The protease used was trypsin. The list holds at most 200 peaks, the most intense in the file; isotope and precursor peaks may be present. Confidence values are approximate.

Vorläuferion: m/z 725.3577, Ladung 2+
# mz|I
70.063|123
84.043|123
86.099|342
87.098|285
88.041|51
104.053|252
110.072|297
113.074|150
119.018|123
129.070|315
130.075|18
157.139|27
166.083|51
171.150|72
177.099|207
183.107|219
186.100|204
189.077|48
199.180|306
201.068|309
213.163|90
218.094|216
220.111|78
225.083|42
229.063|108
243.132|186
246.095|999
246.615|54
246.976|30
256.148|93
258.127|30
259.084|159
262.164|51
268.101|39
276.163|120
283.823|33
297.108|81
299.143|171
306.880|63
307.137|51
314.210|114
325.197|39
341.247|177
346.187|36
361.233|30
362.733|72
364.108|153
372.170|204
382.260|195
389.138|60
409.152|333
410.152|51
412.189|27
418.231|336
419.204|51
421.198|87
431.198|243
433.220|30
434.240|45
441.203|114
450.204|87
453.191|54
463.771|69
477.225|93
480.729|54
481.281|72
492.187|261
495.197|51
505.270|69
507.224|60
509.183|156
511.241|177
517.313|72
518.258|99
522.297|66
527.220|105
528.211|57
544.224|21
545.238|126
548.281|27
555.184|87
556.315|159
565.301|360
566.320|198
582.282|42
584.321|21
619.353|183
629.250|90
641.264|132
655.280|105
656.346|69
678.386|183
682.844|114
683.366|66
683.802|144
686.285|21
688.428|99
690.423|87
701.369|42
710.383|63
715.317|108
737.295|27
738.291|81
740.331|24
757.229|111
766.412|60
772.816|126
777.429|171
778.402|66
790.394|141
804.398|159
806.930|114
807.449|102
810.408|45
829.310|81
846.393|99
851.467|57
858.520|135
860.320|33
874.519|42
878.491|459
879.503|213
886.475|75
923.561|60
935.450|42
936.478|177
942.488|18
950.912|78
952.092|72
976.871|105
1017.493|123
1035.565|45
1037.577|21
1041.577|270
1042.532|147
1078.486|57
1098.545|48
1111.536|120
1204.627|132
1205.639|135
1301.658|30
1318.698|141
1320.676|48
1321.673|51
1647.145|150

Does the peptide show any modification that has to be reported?
None.

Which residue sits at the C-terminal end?
R, that is, arginine.

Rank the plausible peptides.
MNYYTVLFGVSR
ID confidence: high, 99%

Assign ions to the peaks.
246.095 → b(2)
878.491 → y(8)
565.301 → y(5)
418.231 → y(4)
409.152 → b(3)
1041.577 → y(9)
104.053 → imm. M
218.094 → a(2)
879.503 → y(8) M+1
678.386 → y(6)
777.429 → y(7)
1318.698 → y(11)
1205.639 → y(10) M+1
1204.627 → y(10)
314.210 → int TVL
229.063 → b(2)-NH3
655.280 → b(5)-H2O
555.184 → b(4)-NH3
410.152 → b(3) M+1
1301.658 → y(11)-NH3
548.281 → y(5)-NH3

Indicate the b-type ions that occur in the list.
b2 and b3.